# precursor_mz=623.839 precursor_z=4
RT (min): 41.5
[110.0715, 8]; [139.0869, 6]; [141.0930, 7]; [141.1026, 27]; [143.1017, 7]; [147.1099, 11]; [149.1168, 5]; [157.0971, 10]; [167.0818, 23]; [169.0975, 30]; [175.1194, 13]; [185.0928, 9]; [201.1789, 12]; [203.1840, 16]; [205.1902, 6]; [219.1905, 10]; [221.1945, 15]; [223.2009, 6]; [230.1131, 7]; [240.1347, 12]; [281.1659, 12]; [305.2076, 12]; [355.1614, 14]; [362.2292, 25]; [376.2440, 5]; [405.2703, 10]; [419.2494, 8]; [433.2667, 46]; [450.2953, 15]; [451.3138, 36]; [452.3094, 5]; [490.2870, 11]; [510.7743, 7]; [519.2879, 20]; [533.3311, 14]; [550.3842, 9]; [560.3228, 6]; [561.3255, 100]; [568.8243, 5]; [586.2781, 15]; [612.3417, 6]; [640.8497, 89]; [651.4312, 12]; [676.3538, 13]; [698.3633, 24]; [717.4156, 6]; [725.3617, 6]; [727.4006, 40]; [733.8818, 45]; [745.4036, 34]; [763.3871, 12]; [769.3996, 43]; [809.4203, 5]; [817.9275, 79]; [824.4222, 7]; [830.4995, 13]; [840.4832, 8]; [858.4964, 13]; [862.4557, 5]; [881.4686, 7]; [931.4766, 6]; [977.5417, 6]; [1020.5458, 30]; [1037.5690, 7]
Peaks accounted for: y1 at 175.1194, y5 at 586.2781, y9 at 1037.5690, y9^2+ at 519.2879, y10^2+ at 568.8243, y11^2+ at 612.3417, y12^2+ at 640.8497, y13^2+ at 698.3633, y14^2+ at 733.8818, y15^2+ at 769.3996, y16^2+ at 817.9275, b3 at 561.3255, b6 at 858.4964, y7-NH3 at 824.4222, y9-NH3 at 1020.5458, y9-NH3^2+ at 510.7743, y16-NH3^2+ at 809.4203, b5-H2O at 727.4006, b6-H2O at 840.4832, a3 at 533.3311, a6 at 830.4995, int PA-CO at 141.1026, int PS-CO at 157.0971, int PS-H2O at 167.0818, int PA at 169.0975, int PS at 185.0928, int PAA at 240.1347, int PAAD at 355.1614
Best hit: [+304.2054]-GAQPSIPAADGSVPVVRPC[+57.0215]PGR 99%
PTMs: an iTRAQ 8-plex tag on the N-terminus and carbamidomethylation on C19
Chemical formula: C100[13C]7H178N33[15N]O32S
Calculated monoisotopic mass: 2491.3272 Da
Precursor neutral mass: 2491.327 Da
Order not fixed by the main ion series: G1-Q3, P4-I6, P14-R17, P18-G21

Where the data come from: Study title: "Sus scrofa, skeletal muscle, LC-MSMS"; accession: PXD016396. organism=Sus scrofa domesticus. Conditions of this sample: run type: fraction series; strain: Duroc x Landrace x Large White crossbred; material: longissimus dorsi skeletal muscle; multiplexed diets: control (1.31% lysine), lysine deficiency (0.83% lysine), lysine rescue, pooled reference; fraction: 8. Digestion of the proteins employed trypsin. Instrument used: Orbitrap Fusion. Fragmentation used: HCD.